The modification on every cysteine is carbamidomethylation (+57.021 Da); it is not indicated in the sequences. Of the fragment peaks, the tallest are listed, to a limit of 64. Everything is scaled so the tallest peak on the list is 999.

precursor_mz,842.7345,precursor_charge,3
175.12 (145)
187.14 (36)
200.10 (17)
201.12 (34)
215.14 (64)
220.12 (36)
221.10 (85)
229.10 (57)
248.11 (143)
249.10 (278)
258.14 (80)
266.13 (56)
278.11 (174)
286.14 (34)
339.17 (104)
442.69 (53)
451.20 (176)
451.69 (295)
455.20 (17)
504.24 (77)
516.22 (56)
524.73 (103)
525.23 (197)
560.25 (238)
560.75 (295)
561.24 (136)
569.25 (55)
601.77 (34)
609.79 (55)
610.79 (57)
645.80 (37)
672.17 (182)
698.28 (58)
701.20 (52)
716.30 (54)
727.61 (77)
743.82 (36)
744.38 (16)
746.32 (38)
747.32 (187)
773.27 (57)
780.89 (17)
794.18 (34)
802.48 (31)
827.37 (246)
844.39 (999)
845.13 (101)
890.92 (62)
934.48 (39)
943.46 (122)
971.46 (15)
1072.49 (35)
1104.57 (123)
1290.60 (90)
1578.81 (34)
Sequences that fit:
1. QHTGGEATHFAVAFEVPGWNNEK 90%
PTMs: none; Formula: C113H160N32O35; Calculated mass: 2525.1724 Da; Precursor mass error: +3.7 ppm; Share of listed intensity explained: 62%; Cleavages seen: 7 of 22; Order not fixed by the main ion series: Q1-H2, T3-A11, A13-F14, P17-W19, N20-K23
Annotated peaks:
- y4, 504.24
- y7 +PGW, 844.39
- y8 +V, 943.46
- y9 +E, 1072.49
- y11 +AF, 1290.60
- y11^2+, 645.80
- b2 +QH, 266.13
- b11^2+, 569.25
- y2-H2O, 258.14
- y7-NH3, 827.37
- y10-NH3^2+, 601.77
- b2-H2O, 248.11
- b2-NH3, 249.10
- b9-H2O^2+, 451.20
- b9-NH3^2+, 451.69
- b10-H2O^2+, 524.73
- b10-NH3^2+, 525.23
- b11-H2O^2+, 560.25
- b11-NH3^2+, 560.75
- b12-H2O^2+, 609.79
- int. PGWN, 455.20
- int. PGWNNE, 698.28

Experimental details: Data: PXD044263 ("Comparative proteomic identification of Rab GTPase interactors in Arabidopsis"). The sample analysed here came from Arabidopsis thaliana. Sample conditions: strain: Col-0; material: roots; treatment: naphthyl acetic acid; dose: 5 µM; time: 3 days after treatment (17 days growth); medium: 0.3x Murashige and Skoog, 1% sucrose, liquid; extract: anti-GFP co-immunoprecipitation of crosslinked microsomes. The protease here was trypsin. Analysis was carried out on Q Exactive.